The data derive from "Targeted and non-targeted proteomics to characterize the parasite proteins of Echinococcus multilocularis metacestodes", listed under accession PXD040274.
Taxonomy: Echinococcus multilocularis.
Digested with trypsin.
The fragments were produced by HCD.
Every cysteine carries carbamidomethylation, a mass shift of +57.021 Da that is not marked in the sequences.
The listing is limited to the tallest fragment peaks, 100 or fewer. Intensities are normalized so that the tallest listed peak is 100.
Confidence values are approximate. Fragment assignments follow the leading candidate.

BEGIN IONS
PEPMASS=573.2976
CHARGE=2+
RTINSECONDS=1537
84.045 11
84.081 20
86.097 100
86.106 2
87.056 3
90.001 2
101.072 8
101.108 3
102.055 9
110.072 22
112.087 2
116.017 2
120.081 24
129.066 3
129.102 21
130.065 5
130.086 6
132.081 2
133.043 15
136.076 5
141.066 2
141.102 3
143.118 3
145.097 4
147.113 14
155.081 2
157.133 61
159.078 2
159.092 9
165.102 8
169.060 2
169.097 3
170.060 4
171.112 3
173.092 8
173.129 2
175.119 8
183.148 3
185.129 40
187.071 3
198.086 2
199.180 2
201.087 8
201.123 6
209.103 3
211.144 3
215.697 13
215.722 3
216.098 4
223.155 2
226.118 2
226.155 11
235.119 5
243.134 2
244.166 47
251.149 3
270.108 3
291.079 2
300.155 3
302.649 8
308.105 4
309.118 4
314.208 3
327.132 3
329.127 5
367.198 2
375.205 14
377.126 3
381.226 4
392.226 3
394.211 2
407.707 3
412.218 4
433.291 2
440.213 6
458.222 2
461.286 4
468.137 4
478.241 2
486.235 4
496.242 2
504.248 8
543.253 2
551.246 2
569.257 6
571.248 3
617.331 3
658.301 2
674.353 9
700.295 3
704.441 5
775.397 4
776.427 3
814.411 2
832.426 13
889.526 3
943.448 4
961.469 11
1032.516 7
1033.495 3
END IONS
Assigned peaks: 147.113 y(1) +K; 244.166 y(2) +P; 375.205 y(3) +M; 504.248 y(4) +E; 617.331 y(5) +L; 674.353 y(6) +G; 775.397 y(7) +T; 832.426 y(8) +G; 961.469 y(9) +E; 185.129 b(2) +LA; 129.102 y(1)-H2O; 130.086 y(1)-NH3; 226.155 y(2)-H2O; 486.235 y(4)-H2O; 814.411 y(8)-H2O; 407.707 y(8)-H2O 2+; 943.448 y(9)-H2O; 157.133 a(2); 141.066 int. GT-H2O; 143.118 int. GL-CO; 159.078 int. GT; 169.060 int. EG-H2O; 171.112 int. GL; 173.092 int. AE-CO; 187.071 int. EG; 198.086 int. GTG-H2O; 201.087 int. AE; 216.098 int. GTG; 243.134 int. LE; 300.155 int. GLE; 84.045 imm. E-H2O; 84.081 imm. K-NH3; 86.097 imm. L/I; 101.108 imm. K; 102.055 imm. E
Potential peptides:
1) LAEGTGLEMPK (confidence 0.99)
Mods: none; Molecular formula: C49H84N12O17S; Monoisotopic mass: 1144.5798 Da; Mass error: +0.7 ppm; Intensity explained: 61%; Cleavages seen: 9 of 10; Residues the ladder does not order: L1-A2